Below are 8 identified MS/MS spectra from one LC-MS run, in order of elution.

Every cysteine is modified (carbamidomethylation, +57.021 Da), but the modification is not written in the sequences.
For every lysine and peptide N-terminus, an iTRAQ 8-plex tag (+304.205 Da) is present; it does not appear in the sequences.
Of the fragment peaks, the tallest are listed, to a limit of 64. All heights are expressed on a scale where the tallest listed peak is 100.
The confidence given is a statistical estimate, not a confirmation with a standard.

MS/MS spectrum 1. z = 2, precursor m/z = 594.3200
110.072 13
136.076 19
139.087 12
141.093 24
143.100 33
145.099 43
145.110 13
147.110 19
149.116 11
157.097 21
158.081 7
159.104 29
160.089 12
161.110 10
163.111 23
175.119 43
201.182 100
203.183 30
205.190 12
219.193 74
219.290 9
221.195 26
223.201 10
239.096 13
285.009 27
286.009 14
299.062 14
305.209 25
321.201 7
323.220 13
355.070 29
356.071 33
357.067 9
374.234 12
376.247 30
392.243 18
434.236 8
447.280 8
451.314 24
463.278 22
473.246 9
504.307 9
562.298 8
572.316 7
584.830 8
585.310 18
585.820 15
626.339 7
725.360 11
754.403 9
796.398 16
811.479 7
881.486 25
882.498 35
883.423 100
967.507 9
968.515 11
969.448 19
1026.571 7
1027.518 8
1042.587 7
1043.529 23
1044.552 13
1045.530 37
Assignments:
y1 175.119
b2 463.278
immonium Y 136.076
p-H2O²⁺ 585.310
b1 392.243
y7 796.398
y6 725.360
b4 754.403
y4 434.236
y5 562.298
b3 626.339
Assignment: SAYQSTAR - 90%
Matched intensity: 14%

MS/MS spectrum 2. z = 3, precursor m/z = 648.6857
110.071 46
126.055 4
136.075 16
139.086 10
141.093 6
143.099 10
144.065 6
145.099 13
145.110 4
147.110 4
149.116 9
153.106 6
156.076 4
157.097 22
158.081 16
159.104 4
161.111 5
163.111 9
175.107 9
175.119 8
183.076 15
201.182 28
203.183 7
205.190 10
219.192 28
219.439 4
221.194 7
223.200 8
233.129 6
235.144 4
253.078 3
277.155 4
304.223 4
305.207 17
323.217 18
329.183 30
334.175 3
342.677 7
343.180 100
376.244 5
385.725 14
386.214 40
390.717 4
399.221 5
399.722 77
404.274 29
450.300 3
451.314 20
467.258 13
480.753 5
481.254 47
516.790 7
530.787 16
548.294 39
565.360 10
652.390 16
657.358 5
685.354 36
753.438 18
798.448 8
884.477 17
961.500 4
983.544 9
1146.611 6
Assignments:
b4²⁺ 343.180
b5²⁺ 399.722
b6²⁺ 481.254
immonium H 110.071
b3 548.294
b4 685.354
y1 451.314
y4 753.438
y5 884.477
y3 652.390
immonium Y 136.075
b7²⁺ 530.787
y2 565.360
y6 983.544
y7 1146.611
b1 376.244
a4 657.358
b6 961.500
internal-LY 277.155
b5-H2O²⁺ 390.717
b4-H2O²⁺ 334.175
Assignment: AGDHLYVMTSNK - 99%
Matched intensity: 51%

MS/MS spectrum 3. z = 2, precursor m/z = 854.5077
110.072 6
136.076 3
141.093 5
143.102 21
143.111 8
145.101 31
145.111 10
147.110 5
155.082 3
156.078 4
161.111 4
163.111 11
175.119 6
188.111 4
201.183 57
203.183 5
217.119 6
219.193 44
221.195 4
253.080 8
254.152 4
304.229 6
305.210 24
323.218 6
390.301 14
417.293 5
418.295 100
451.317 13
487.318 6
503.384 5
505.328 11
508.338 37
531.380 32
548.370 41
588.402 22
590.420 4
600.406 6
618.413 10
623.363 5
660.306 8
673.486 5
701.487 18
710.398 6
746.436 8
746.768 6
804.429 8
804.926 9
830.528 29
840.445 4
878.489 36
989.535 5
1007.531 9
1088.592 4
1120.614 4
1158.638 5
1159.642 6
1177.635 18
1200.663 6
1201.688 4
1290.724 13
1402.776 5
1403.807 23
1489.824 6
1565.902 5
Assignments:
b1 418.295
y2 508.338
y6 878.489
b2 531.380
b5 830.528
whole tag 305.210
b3 588.402
y9 1177.635
b4 701.487
a1 390.301
y10 1290.724
y1 451.317
y7 1007.531
y4 710.398
a4 673.486
a2 503.384
y3 623.363
y8 1120.614
Assignment: LIGIEPASDGK - 99%
Matched intensity: 46%

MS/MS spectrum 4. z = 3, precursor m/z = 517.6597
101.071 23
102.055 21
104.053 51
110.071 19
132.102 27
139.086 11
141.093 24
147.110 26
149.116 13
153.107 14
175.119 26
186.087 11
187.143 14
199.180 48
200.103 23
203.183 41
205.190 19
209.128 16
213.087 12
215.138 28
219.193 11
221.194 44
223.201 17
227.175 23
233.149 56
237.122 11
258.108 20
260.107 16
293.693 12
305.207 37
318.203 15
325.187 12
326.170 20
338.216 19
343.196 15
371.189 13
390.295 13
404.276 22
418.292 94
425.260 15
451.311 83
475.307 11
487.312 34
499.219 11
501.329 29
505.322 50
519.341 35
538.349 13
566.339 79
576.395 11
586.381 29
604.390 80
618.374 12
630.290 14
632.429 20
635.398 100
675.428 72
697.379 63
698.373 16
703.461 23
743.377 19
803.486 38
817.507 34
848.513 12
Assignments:
y5 635.398
b1 418.292
b2 519.341
b5 817.507
b2-H2O 501.329
y1 175.119
b4 703.461
b3 632.429
immonium H 110.071
y3 425.260
y5²⁺ 318.203
y4 538.349
a1 390.295
y5-NH3 618.374
y7 848.513
Assignment: ITIANVPLHLR - 99%
Matched intensity: 25%

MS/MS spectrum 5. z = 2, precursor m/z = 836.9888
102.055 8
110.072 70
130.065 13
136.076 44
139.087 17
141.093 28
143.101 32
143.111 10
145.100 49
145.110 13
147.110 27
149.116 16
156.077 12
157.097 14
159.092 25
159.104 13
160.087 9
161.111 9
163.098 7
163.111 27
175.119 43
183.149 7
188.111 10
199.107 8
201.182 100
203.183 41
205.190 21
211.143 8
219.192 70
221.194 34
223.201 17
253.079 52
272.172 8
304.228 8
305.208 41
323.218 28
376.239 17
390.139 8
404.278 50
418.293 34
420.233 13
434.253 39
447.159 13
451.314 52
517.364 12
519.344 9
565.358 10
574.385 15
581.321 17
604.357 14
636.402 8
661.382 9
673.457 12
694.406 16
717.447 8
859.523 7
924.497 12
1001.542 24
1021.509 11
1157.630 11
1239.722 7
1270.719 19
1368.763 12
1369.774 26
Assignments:
y1 451.314
b1 434.253
b2 581.321
b3 694.406
b5 924.497
y2 565.358
y3 636.402
immonium E 102.055
y8 1239.722
Assignment: EFITELANK - 90%
Matched intensity: 12%

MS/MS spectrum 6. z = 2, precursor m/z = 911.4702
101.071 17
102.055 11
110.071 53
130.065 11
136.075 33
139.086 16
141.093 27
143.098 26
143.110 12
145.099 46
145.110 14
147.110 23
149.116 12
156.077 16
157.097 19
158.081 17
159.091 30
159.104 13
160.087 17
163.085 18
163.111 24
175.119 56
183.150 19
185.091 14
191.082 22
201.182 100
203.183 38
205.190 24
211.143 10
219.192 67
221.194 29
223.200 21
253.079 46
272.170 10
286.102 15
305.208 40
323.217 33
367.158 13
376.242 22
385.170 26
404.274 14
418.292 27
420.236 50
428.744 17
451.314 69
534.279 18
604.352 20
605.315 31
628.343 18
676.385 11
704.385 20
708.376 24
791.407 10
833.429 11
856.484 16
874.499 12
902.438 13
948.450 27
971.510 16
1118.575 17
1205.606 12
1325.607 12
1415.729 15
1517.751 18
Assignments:
y1 451.314
b1 420.236
whole tag 305.208
b3 605.315
b6 948.450
b4 704.385
b2 534.279
y6 1118.575
y5-H2O 971.510
y4-H2O 856.484
y4 874.499
immonium E 102.055
a4 676.385
b5 833.429
Assignment: DNAVEDFFEK - 99%
Matched intensity: 22%

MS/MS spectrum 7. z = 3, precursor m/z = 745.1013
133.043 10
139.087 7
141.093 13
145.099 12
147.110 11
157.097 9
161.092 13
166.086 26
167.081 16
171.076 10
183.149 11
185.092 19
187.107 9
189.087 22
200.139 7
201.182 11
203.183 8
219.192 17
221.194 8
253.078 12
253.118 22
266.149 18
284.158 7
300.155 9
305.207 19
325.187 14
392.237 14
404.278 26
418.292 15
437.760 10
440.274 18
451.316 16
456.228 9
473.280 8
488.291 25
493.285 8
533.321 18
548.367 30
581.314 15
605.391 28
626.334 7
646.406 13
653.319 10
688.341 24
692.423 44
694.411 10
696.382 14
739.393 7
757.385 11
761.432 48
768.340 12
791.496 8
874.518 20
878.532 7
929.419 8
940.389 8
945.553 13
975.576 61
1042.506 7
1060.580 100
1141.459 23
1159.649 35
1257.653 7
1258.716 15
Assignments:
b7 1060.580
y7 975.576
b4 761.432
y4 692.423
b8 1159.649
y2 548.367
y3 605.391
b1 404.278
y7²⁺ 488.291
b5 874.518
internal-PS 185.092
b2 533.321
internal-VPS-H2O 266.149
internal-PS-H2O 167.081
y1 451.316
b9 1258.716
b6 945.553
b3 646.406
internal-PS-CO 157.097
internal-SV 187.107
internal-DLA 300.155
y5 791.496
internal-VPS 284.158
Assignment: VELDLADVVPSVSGPK - 99%
Matched intensity: 54%

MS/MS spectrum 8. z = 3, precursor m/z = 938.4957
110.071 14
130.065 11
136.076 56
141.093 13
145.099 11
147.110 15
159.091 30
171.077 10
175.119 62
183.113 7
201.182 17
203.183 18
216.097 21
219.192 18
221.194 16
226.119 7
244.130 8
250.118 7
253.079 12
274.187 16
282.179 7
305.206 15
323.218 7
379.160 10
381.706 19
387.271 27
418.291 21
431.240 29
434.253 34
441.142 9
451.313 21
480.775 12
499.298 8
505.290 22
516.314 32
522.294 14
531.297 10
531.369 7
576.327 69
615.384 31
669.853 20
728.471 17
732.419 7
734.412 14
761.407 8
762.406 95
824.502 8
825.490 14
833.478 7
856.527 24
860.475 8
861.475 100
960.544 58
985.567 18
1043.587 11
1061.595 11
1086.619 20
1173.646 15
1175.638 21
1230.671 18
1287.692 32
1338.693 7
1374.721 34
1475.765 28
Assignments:
b5 861.475
b4 762.406
b3 576.327
y1 175.119
b6 960.544
immonium Y 136.076
y13 1374.721
b1 434.253
y4 516.314
y12 1287.692
y5 615.384
immonium W 159.091
y14 1475.765
y3 387.271
y7 856.527
b2 505.290
b8 1175.638
internal-TN 216.097
y9 1086.619
y11 1230.671
y8 985.567
y6 728.471
y2 274.187
y10 1173.646
a4 734.412
b7 1061.595
b7-H2O 1043.587
internal-TNY 379.160
b9 1338.693
a5 833.478
Assignment: EAAWVVTNYTSGGSTEQIVELVR - 99%
Matched intensity: 69%

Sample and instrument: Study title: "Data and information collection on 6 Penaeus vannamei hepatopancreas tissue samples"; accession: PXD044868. The analysed material came from Penaeus vannamei. Conditions of this sample: material: hepatopancreas; treatment: white spot syndrome virus infection; time: 12 h post infection. The digest was prepared with trypsin. Measurements were performed with Q Exactive HF as the instrument.